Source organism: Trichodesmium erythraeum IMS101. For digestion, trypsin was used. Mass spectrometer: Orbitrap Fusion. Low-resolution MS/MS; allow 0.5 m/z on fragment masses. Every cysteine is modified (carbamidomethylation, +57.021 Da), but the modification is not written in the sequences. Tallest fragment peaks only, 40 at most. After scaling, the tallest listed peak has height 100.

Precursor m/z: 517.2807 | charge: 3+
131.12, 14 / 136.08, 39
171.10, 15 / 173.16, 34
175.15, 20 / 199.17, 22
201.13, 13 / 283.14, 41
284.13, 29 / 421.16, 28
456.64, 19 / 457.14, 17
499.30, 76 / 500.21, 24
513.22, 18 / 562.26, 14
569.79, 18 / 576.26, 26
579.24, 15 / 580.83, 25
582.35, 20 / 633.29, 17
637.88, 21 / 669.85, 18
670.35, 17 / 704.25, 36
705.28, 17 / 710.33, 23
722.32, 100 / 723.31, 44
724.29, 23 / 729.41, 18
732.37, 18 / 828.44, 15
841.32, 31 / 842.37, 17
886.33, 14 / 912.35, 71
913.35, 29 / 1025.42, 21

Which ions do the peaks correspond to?
175.15 y1, 576.26 y5, 704.25 y6, 841.32 y7, 421.16 y7++, 912.35 y8, 456.64 y8++, 1025.42 y9, 513.22 y9++, 569.79 y10++, 828.44 b8-H2O, 705.28 y6 M+1, 842.37 y7 M+1, 913.35 y8 M+1

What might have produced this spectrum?
LQGLLIAHQCSGPR
Conf.: almost certain

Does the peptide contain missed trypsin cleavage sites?
There are none.

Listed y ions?
y1, y5, y6, y7, y8, y9 and y10.